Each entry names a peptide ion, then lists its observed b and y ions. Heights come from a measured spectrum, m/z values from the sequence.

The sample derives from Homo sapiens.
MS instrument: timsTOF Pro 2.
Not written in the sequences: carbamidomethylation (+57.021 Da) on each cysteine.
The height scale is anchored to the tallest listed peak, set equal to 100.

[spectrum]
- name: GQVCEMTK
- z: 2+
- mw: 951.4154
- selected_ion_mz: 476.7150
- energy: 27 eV
[248.160] 37 y2
[379.201] 86 y3
[508.244] 88 y4
[668.274] 100 y5
[767.343] 80 y6

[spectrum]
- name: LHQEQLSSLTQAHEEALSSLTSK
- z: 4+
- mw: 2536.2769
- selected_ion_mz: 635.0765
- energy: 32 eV
[251.150] 38 b2
[254.629] 47 b4(2+)
[318.659] 65 b5(2+)
[335.193] 35 y3
[379.209] 27 b3
[448.277] 31 y4
[462.233] 32 b8(2+)
[468.256] 49 y9(2+)
[508.251] 100 b4
[535.309] 56 y5
[601.307] 42 y11(2+)
[622.341] 72 y6
[636.310] 69 b5
[636.825] 63 y12(2+)
[700.854] 60 y13(2+)
[735.425] 26 y7
[749.394] 35 b6
[751.378] 99 y14(2+)
[806.462] 33 y8
[807.920] 36 y15(2+)
[836.426] 43 b7
[851.436] 32 y16(2+)
[894.952] 57 y17(2+)
[923.458] 28 b8
[935.504] 12 y9
[1064.547] 60 y10
[1201.606] 12 y11
[1272.643] 16 y12

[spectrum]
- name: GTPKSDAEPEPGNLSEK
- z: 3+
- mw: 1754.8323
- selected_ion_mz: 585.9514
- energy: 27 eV
[363.187] 22 y3
[372.698] 84 y7(2+)
[384.224] 33 b4
[393.685] 31 b8(2+)
[442.211] 21 b9(2+)
[476.271] 36 y4
[485.746] 38 y9(2+)
[586.283] 43 b6
[590.314] 19 y5
[647.336] 38 y6
[657.320] 45 b7
[744.389] 100 y7
[786.363] 98 b8
[799.389] 27 y15(2+)
[873.431] 26 y8
[970.484] 41 y9
[1012.458] 14 b10
[1372.623] 16 y13